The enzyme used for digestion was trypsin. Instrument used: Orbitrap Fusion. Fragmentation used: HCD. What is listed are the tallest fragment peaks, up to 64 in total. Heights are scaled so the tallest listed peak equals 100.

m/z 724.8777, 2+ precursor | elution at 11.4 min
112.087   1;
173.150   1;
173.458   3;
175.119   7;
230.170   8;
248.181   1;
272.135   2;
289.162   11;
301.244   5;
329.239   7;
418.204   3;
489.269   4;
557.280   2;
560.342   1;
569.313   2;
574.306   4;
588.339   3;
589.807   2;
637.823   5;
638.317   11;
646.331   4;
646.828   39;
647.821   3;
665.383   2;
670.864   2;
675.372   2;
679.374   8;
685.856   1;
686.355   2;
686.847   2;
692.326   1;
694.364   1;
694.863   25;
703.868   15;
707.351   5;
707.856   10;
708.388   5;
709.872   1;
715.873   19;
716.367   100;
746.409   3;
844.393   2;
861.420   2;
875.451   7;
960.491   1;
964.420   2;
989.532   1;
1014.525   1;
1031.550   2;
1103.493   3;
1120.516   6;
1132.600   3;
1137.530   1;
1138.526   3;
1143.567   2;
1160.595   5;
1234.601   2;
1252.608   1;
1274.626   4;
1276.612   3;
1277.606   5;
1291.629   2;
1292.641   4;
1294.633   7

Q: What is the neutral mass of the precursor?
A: 1447.741 Da; that is (m/z − 1.00728) times 2.

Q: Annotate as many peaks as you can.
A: 112.087 imm. R-NH3, 175.119 y1, 230.170 cleaved tag, 272.135 y2-NH3, 289.162 y2, 301.244 a1, 329.239 b1, 418.204 y3, 489.269 b2, 557.280 y4-NH3, 560.342 a3, 574.306 y4, 588.339 b3, 637.823 b9^2+, 675.372 b4, 715.873 prec-H2O^2+, 716.367 prec-NH3^2+, 746.409 b5, 844.393 y7-NH3, 861.420 y7, 875.451 b6, 960.491 y8, 1014.525 b7-NH3, 1031.550 b7, 1103.493 y9-NH3, 1120.516 y9, 1132.600 a8, 1143.567 b8-NH3, 1160.595 b8, 1274.626 b9

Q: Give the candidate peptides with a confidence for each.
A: (tmt)-VC(cam)VSAERENR
Posterior probability: 0.99

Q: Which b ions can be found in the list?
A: b1, b2, b3, b4, b5, b6, b7, b8 and b9.